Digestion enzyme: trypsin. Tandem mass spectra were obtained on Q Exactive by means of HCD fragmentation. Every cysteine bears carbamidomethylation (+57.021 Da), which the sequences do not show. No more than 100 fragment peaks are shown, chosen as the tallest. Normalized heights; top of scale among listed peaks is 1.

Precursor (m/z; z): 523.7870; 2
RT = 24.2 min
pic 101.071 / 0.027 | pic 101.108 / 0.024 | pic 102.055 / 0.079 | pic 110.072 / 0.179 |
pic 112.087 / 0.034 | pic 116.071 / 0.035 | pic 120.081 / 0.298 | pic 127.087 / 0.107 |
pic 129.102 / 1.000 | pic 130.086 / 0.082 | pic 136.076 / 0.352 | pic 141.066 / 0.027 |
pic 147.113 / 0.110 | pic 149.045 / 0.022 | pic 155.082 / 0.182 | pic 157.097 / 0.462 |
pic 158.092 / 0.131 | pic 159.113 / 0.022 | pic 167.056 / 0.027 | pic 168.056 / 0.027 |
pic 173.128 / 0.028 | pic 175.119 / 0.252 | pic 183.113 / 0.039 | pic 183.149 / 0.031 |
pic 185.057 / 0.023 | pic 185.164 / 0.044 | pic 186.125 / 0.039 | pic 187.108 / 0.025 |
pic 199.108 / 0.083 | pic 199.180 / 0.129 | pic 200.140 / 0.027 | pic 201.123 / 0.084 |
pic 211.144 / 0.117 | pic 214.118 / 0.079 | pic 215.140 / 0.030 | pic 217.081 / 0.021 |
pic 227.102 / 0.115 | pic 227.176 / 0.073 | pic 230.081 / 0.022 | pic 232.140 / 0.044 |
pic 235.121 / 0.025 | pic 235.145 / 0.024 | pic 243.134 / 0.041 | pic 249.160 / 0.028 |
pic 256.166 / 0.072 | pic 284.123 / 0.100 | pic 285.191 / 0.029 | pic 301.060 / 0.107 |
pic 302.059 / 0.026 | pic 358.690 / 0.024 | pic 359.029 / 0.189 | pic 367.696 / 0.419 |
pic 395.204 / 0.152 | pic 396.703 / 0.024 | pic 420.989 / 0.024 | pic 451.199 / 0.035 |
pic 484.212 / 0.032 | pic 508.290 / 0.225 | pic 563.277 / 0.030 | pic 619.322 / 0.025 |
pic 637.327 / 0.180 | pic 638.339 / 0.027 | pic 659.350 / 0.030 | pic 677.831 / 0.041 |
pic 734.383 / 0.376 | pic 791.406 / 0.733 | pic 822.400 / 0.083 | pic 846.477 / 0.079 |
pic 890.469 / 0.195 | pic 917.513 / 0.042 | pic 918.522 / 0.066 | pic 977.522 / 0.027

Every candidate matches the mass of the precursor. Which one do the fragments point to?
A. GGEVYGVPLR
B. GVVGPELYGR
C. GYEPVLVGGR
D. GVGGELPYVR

B, i.e. GVVGPELYGR. Totals of matched b and y ions: 1 for A, 11 for B, 3 for C and 4 for D.

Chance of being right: 99%
Marked peaks:
imm E	102.055
imm R-NH3	112.087
GP-CO internal	127.087
a2	129.102
imm Y	136.076
GP internal	155.082
b2	157.097
y1-NH3	158.092
y1	175.119
PE-CO internal	199.108
EL-CO internal	215.140
PE internal	227.102
y2	232.140
EL internal	243.134
b3	256.166
GPE internal	284.123
y6-H2O^2+	358.690
y6^2+	367.696
y3	395.204
y4	508.290
y5-H2O	619.322
y5	637.327
y6	734.383
y7	791.406
y8	890.469